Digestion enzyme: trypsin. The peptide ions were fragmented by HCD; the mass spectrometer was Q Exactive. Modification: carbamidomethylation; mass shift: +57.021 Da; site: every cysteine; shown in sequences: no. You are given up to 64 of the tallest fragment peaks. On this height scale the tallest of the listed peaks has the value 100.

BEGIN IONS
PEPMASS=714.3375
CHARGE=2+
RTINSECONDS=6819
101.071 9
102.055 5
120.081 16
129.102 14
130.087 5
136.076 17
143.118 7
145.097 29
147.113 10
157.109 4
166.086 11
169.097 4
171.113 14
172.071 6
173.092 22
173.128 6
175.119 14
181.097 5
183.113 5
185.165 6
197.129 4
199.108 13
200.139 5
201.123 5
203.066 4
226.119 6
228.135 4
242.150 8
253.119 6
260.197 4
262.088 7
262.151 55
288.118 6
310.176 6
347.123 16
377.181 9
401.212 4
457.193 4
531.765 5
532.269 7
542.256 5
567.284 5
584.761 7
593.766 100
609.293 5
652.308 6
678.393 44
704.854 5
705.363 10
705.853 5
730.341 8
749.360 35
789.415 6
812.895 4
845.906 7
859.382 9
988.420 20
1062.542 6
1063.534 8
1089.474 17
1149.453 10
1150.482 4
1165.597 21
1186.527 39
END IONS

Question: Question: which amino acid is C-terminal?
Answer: Lysine (K).

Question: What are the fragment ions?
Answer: {"a2": 101.071, "imm E": 102.055, "y1-H2O": 129.102, "y1-NH3": 130.087, "imm Y": 136.076, "y1": 147.113, "b3": 242.150, "y2": 310.176, "int PTEE": 457.193, "y9-H2O^2": 584.761, "y9^2": 593.766, "y5": 730.341, "y6": 859.382, "y7": 988.420, "y8": 1089.474, "y9": 1186.527}

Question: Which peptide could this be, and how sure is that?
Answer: AGIPTEEYEQYK
Probability: 99%

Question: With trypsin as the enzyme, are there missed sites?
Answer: Missed sites: 0.

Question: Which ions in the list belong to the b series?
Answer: b3.

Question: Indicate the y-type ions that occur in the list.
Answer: y1, y2, y5, y6, y7, y8 and y9.